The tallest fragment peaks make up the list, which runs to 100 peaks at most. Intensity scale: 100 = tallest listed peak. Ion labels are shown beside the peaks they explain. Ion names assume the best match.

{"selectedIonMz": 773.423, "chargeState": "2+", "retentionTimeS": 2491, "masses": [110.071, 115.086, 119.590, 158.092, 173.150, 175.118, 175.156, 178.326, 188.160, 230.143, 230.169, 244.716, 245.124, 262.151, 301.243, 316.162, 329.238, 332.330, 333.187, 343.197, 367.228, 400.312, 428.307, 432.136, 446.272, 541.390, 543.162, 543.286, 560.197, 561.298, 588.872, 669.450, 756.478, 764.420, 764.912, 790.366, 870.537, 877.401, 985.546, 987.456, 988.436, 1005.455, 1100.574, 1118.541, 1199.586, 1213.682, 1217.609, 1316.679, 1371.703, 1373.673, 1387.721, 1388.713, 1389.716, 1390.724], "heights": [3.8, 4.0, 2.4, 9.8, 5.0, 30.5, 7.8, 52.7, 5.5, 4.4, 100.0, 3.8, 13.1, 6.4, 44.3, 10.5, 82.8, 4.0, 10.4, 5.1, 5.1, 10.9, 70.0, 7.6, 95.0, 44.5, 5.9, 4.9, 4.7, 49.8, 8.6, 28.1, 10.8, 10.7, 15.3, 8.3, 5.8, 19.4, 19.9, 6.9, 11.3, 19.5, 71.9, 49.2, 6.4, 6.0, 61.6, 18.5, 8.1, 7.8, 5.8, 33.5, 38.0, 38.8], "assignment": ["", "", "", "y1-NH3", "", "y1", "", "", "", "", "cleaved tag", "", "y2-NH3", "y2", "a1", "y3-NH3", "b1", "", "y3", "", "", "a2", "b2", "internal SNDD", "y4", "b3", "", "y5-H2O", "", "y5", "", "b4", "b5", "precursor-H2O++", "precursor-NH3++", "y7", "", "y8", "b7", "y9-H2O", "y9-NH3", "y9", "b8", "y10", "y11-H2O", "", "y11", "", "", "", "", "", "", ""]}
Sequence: [+229.1629]-VVIQSNDDIASR, 0.99
Mods: a TMT 6/10/11-plex tag on the N-terminus | Elemental formula: C62[13C]4H113N18[15N]O23 | Share of listed intensity explained: 77% | From protein: Ubiquitin carboxyl-terminal hydrolase 9X (USP9X, Q93008) | Position in protein: 777-788 | Species: Homo sapiens | Measured neutral mass: 1544.831 Da

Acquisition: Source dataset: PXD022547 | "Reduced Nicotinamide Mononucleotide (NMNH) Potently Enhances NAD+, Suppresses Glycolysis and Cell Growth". The sample was prepared from Homo sapiens. Sample details: material: cultured cells. The proteins underwent trypsin digestion. Instrument = Orbitrap Fusion Lumos; fragmentation = HCD.